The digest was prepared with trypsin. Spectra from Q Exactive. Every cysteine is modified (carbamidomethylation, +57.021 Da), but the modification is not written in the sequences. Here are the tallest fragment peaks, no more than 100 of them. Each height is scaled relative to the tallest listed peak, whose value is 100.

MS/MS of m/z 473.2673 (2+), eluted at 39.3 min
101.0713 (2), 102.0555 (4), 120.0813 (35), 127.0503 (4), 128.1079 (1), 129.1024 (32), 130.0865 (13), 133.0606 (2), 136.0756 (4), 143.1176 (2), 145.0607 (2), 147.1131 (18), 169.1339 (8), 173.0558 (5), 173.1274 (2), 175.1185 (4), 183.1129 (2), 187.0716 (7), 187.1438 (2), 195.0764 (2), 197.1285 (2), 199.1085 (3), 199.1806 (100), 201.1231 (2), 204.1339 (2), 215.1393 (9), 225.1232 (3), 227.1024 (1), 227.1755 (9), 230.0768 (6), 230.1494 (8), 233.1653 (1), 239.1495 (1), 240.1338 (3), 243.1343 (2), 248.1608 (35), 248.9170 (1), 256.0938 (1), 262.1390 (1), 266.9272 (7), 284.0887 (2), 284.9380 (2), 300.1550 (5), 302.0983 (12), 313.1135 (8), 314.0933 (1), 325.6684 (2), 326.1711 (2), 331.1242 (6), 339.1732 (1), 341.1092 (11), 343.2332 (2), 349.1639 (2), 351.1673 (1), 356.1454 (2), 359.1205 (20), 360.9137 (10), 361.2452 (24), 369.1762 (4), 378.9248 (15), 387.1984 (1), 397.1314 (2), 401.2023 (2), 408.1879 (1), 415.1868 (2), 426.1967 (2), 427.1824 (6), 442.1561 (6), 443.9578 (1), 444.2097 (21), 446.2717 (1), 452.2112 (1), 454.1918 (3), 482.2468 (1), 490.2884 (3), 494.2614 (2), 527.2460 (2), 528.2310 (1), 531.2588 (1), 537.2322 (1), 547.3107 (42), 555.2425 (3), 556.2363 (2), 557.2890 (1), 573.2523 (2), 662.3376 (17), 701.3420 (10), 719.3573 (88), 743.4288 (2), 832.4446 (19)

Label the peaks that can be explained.
| m/z | ion |
|---|---|
| 147.1131 | y1 +K |
| 248.1608 | y2 +T |
| 361.2452 | y3 +L |
| 490.2884 | y4 +E |
| 547.3107 | y5 +G |
| 662.3376 | y6 +N[+0.9840] |
| 719.3573 | y7 +G |
| 832.4446 | y8 +L |
| 227.1755 | b2 +LL |
| 129.1024 | y1-18 |
| 130.0865 | y1-17 |
| 230.1494 | y2-18 |
| 343.2332 | y3-18 |
| 701.3420 | y7-18 |
| 199.1806 | a2 |
| 145.0607 | internal-GN[+0.9840]-28 |
| 173.0558 | internal-GN[+0.9840] |
| 187.0716 | internal-GE |
| 187.1438 | internal-LT-28 |
| 197.1285 | internal-LT-18 |
| 215.1393 | internal-LT |
| 225.1232 | internal-EL-18 |
| 230.0768 | internal-GN[+0.9840]G |
| 243.1343 | internal-EL |
| 284.0887 | internal-N[+0.9840]GE-18 |
| 300.1550 | internal-GEL |
| 302.0983 | internal-N[+0.9840]GE |
| 359.1205 | internal-GN[+0.9840]GE |
| 401.2023 | internal-GELT |
| 102.0555 | immonium E |

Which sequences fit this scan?
1. LLGN[+0.9840]GELTK, 99%

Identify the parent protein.
Large ribosomal subunit protein uL15 (rplO, A0A0B7GXM8, Treponema phagedenis), residues 113 to 121.

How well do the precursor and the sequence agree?
The error is +2.3 ppm relative to the theoretical m/z of 473.2662.

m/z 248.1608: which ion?
What appears at m/z 248.1608 is y2, namely the last 2 residues (TK), charge 1+.

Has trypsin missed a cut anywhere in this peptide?
No, none.